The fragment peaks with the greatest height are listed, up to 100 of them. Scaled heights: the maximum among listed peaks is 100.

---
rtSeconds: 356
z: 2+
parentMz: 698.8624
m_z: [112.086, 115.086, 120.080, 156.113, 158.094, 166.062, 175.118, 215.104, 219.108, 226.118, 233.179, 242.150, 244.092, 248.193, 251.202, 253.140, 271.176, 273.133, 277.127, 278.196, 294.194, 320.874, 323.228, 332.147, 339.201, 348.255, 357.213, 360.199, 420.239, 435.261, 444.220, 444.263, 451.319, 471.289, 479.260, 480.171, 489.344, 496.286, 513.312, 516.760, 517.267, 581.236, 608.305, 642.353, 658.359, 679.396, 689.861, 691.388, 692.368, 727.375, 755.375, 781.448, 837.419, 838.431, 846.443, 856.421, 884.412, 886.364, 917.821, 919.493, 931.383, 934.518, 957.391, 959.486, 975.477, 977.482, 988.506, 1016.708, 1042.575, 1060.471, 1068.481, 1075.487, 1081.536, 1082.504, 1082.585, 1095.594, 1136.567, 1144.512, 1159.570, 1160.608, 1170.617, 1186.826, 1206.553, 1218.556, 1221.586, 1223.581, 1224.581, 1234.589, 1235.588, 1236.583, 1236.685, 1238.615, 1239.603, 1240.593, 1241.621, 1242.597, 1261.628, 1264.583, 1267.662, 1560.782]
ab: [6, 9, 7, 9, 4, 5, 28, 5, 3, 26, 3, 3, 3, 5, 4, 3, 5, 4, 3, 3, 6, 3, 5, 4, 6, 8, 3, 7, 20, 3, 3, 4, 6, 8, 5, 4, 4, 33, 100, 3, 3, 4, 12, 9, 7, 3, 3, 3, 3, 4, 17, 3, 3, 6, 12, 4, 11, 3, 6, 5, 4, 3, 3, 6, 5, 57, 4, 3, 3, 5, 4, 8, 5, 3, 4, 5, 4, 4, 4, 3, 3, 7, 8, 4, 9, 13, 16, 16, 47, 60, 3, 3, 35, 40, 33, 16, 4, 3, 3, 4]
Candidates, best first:
1. (+304.21)-DMGFEPQIR [99%]
Formula: C55[13C]7H98N14[15N]2O18S
Precursor mass error: -2.8 ppm
Share of listed intensity explained: 35%
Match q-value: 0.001
Precursor neutral mass: 1395.710 Da
Order not shown by the fragments: P6-I8
Identified fragments: 112.086: immonium R-NH3; 120.080: immonium F; 158.094: y1-NH3+; 175.118: y1+; 271.176: y2-NH3+; 339.201: int(PQI); 420.239: b1+; 496.286: y4-NH3+; 513.312: y4+; 608.305: b3+; 642.353: y5+; 689.861: prec-H2O++; 727.375: a4+; 755.375: b4+; 846.443: y7+; 856.421: a5+; 884.412: b5+; 977.482: y8+

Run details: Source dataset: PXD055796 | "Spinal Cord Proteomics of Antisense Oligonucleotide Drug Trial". The sample analysed here came from Homo sapiens. Sample details: run type: fraction series; material: spinal cord tissue; extract: high-pH reversed-phase peptide fraction; fraction: 62. Cleavage enzyme: trypsin. Recorded with HCD fragmentation (instrument: Orbitrap Astral).